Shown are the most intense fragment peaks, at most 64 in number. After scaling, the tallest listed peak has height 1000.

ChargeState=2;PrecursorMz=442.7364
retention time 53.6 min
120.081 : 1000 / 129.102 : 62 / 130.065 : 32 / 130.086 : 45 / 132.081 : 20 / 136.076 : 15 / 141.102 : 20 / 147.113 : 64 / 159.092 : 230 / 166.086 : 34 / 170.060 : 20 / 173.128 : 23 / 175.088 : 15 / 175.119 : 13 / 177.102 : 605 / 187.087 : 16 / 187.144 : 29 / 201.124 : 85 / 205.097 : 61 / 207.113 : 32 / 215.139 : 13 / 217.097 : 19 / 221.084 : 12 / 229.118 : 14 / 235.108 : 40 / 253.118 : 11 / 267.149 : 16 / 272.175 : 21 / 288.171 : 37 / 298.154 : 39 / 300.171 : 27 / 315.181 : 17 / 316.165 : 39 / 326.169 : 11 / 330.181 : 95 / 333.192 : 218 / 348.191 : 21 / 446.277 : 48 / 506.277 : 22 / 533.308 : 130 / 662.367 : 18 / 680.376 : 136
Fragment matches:
ion	m/z
y(1)	147.113
y(2)	333.192
y(3)	446.277
y(4)	533.308
y(5)	680.376
b(2)	205.097
y(1)-H2O	129.102
y(1)-NH3	130.086
y(2)-H2O	315.181
y(2)-NH3	316.165
y(5)-H2O	662.367
b(2)-H2O	187.087
a(2)	177.102
int SL-CO	173.128
int SL	201.124
int FS-CO	207.113
int FS-H2O	217.097
int FS	235.108
int LW-CO	272.175
int LW	300.171
int FSL-H2O	330.181
int FSL	348.191
Imm-F	120.081
Imm-W	159.092
Putative peptide: GFFSLWK, almost certain
Precursor mass error: -1.1 ppm | Explained intensity: 89% | Backbone bonds with an ion: 5 of 6 | Precursor neutral mass: 883.458 Da | Order not fixed by the main ion series: G1-F2

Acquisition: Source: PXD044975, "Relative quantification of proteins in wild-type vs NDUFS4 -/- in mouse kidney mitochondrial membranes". Taxon: Mus musculus. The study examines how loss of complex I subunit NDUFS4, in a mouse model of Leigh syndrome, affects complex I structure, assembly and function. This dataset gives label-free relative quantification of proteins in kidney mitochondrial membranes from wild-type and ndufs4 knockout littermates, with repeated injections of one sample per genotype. Kidney mitochondrial membranes (20 µg) digested with trypsin in 0.5% deoxycholate for 48 h; deoxycholate removed by ethyl acetate extraction; nano C18 reverse-phase LC, 84 min gradient; Q Exactive Plus, HCD top-10 DDA, label-free. Conditions of this sample: material: kidney mitochondrial membranes; genotype: Ndufs4 knockout (-/-); health: Leigh syndrome model; time: age 4-5 weeks. The proteins underwent trypsin digestion. The spectra were recorded with HCD fragmentation.